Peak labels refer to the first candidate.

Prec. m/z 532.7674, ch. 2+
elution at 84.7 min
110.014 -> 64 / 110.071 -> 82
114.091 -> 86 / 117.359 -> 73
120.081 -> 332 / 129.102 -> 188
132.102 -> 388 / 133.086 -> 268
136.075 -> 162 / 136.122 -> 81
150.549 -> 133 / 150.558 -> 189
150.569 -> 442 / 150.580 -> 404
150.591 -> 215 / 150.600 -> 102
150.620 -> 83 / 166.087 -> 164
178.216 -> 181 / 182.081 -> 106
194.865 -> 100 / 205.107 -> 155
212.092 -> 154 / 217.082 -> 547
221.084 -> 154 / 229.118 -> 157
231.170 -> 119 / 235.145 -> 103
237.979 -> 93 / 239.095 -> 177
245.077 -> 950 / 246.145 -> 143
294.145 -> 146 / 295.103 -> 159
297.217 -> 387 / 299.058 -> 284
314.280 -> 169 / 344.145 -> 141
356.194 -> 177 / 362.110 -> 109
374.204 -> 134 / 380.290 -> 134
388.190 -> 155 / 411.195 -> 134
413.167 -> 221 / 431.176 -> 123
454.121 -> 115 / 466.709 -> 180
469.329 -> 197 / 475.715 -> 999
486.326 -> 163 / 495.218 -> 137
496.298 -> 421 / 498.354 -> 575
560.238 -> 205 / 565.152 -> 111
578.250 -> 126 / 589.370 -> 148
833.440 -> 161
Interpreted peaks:
132.102	y1
246.145	y2
374.204	y3
245.077	b2
344.145	b3
431.176	b4
578.250	b5
114.091	y1-H2O
229.118	y2-NH3
356.194	y3-H2O
413.167	b4-H2O
560.238	b5-H2O
217.082	a2
120.081	imm(F)
Plausible peptides:
#1 DEVSFIQNL | 0.99
Mods: none
Precursor error: +1.6 ppm
Backbone bonds with an ion: 7 of 8
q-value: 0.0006
Neutral mass: 1063.520 Da

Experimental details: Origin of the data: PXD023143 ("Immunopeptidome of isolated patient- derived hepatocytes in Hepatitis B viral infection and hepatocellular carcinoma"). The sample was prepared from Homo sapiens. Sample conditions: extract: HLA-I bound peptides (immunoprecipitation). There was no protease digestion in this experiment. Recorded with HCD fragmentation (instrument: Orbitrap Fusion Lumos).